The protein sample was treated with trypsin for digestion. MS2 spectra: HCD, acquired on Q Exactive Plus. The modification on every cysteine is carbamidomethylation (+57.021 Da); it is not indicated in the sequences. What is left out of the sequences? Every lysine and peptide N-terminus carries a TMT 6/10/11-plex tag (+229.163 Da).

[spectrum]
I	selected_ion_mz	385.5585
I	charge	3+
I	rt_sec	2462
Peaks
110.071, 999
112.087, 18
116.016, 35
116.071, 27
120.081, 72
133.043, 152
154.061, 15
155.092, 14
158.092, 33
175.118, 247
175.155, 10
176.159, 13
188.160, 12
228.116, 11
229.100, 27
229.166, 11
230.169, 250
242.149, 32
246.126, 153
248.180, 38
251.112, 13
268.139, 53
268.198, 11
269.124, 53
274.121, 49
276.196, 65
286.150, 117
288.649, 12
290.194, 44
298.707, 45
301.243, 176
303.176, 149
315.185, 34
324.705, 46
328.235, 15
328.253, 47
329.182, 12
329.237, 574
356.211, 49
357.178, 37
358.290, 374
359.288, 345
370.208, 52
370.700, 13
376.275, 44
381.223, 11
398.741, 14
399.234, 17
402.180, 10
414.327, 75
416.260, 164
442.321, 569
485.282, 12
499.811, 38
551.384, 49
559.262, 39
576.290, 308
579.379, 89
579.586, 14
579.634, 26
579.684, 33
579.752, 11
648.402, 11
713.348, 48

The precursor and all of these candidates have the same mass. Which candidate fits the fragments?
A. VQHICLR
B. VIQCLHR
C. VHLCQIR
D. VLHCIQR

(D)
Count of matched b and y ions: 2 for A, 5 for B, 8 for C and 12 for D.

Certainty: 0.99
Assignments: H immonium (110.07); b1 (329.24); b2 (442.32); y4 (576.29); tag ion (230.17); y1 (175.12); a1 (301.24); y3 (416.26); int(CI-CO) (246.13); C(cam) immonium (133.04); y2 (303.18); y2-NH3 (286.15); b3 (579.38); a2 (414.33); b4²⁺ (370.21); a3 (551.38); int(CI) (274.12); y5 (713.35); b3²⁺ (290.19); y4-NH3 (559.26); y5²⁺ (357.18); y1-NH3 (158.09); int(IQ) (242.15); R-NH3 immonium (112.09); y3-NH3 (399.23); y4²⁺ (288.65); int(CIQ) (402.18)